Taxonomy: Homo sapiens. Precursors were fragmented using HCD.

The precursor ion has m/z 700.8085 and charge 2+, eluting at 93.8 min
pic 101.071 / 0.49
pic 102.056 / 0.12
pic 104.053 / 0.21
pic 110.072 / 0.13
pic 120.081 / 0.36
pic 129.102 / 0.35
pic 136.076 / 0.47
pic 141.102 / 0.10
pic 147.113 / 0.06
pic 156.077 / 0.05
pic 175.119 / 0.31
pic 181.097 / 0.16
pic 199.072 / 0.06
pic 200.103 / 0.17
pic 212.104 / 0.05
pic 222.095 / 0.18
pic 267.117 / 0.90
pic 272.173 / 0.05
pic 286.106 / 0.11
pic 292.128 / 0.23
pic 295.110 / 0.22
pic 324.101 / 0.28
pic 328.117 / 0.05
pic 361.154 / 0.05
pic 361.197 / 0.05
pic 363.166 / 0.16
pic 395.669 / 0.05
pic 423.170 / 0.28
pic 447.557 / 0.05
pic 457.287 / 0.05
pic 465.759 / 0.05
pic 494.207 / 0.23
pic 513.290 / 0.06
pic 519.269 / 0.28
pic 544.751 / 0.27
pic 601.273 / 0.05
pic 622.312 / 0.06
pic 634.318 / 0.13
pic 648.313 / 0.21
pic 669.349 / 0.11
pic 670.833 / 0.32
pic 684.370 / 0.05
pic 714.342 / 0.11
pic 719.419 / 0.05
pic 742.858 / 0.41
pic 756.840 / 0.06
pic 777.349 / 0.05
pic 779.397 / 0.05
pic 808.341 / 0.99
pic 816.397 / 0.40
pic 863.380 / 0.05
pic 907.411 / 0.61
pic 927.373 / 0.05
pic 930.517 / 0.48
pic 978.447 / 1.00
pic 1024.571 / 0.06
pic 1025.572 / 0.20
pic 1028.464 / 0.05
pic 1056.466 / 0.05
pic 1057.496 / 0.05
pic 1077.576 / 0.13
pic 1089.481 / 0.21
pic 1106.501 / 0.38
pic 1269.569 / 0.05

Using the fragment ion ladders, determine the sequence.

At charge 2+, a precursor m/z of 700.8085 gives a neutral mass of 1399.602 Da.

The y-ion series, read from the C-terminus, with a start of 19.018 (water plus a proton):
y1 175.119: +156.101 = R
y2 361.197: +186.078 = W
y4 519.269: +158.072 = perhaps A + S, or G + T (order unknown)
y5 648.313: +129.044 = E
y6 808.341: +160.028 = C(+57.02)
y7 907.411: +99.070 = V
y8 978.447: +71.036 = A
y9 1106.501: +128.054 = Q
y10 1269.569: +163.068 = Y
From the end of the y ladder to the whole peptide (MH+): 131.04 = M

Start at 1.007 (a proton) and follow the b series from the N-terminus:
b2 295.110: +294.103 = perhaps F + M(+15.99), or M + Y (order unknown)
b3 423.170: +128.060 = Q
b4 494.207: +71.037 = A

What the steps support is MYQAVC(cam)E[158.072 Da]WR; they leave the rest open.

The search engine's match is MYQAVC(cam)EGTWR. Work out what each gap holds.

- GT: calculated 158.069, observed 158.072
Calculated mass 1399.601 Da; observed 1399.602 Da.

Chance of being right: 99%
Assigned peaks:
101.071 → Imm-Q
102.056 → Imm-E
104.053 → Imm-M
136.076 → Imm-Y
175.119 → y1
200.103 → internal QA
267.117 → a2
292.128 → internal YQ
295.110 → b2
361.197 → y2
363.166 → internal YQA
395.669 → y6-H2O 2+
423.170 → b3
494.207 → b4
519.269 → y4
544.751 → y9-H2O 2+
648.313 → y5
808.341 → y6
907.411 → y7
978.447 → y8
1089.481 → y9-NH3
1106.501 → y9
1269.569 → y10